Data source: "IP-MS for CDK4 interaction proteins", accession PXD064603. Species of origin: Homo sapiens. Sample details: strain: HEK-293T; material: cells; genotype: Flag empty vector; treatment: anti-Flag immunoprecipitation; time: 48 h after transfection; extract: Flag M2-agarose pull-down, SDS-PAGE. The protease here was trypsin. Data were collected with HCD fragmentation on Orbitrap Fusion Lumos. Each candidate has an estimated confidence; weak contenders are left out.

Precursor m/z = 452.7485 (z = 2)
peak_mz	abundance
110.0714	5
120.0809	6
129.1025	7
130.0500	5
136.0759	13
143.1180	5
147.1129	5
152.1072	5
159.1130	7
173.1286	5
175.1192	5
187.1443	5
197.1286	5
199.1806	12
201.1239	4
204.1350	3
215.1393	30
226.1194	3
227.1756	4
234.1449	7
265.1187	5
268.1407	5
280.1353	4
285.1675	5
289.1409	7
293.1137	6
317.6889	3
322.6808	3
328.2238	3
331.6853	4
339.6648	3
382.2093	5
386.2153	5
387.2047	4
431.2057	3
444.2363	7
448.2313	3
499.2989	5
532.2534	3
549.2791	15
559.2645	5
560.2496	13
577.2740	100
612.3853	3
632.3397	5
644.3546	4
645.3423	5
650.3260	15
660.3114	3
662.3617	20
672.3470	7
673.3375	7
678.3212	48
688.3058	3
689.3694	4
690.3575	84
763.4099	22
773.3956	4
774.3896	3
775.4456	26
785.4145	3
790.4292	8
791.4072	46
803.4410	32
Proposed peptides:
1. TLLEC[+71.0371]VR	likely
Precursor neutral mass: 903.482 Da
Peak labels: 175.1192 [y_1], 187.1443 [a_2], 197.1286 [b_2-H2O], 199.1806 [LL-CO internal], 215.1393 [b_2], 227.1756 [LL internal], 280.1353 [y_4-H2O(2+)], 289.1409 [y_4(2+)], 328.2238 [b_3], 431.2057 [y_3-NH3], 444.2363 [parent-NH3(2+)], 448.2313 [y_3], 559.2645 [y_4-H2O], 560.2496 [y_4-NH3], 577.2740 [y_4], 672.3470 [y_5-H2O], 673.3375 [y_5-NH3], 690.3575 [y_5], 803.4410 [y_6]